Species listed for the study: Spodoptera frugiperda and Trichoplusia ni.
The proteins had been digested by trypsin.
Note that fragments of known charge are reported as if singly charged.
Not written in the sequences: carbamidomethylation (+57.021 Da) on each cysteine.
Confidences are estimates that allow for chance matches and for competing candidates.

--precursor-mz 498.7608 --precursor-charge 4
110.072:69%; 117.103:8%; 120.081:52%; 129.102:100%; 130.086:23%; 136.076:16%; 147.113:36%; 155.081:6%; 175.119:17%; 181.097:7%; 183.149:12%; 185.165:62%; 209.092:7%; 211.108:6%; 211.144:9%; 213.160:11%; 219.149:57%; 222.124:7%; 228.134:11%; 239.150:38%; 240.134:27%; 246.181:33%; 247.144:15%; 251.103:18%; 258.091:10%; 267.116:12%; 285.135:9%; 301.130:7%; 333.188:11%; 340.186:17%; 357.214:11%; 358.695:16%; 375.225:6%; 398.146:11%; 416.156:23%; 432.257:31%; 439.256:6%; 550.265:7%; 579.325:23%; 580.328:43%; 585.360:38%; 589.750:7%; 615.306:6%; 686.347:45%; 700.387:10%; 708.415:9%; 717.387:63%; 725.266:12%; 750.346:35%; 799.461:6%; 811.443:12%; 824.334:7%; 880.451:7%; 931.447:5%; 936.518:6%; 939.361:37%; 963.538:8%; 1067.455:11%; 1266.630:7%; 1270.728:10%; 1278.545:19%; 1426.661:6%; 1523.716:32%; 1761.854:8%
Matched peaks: y1 = 147.113, y2 = 246.181, y3 = 375.225, y5 = 585.360, y6 = 700.387, y7 = 799.461, y8 = 936.518, y11 = 1266.630, y12 = 1426.661, y13 = 1523.716, b2 = 213.160, y1-H2O = 129.102, y1-NH3 = 130.086, y3-H2O = 357.214, y15-H2O = 1761.854, a2 = 185.165, int(PIE) = 340.186, int(PIEV) = 439.256, int(PCSNEH) = 725.266, imm H = 110.072
Match: LVQKPCSNEHVDPIEVK, probability 99%
PTMs: only the fixed ones; Molecular formula: C86H142N24O28S; Calculated monoisotopic mass: 1991.0146 Da; Precursor neutral mass: 1991.014 Da; Residues whose order the peaks leave open: L1-V2, Q3-K4, S7-E9, P13-I14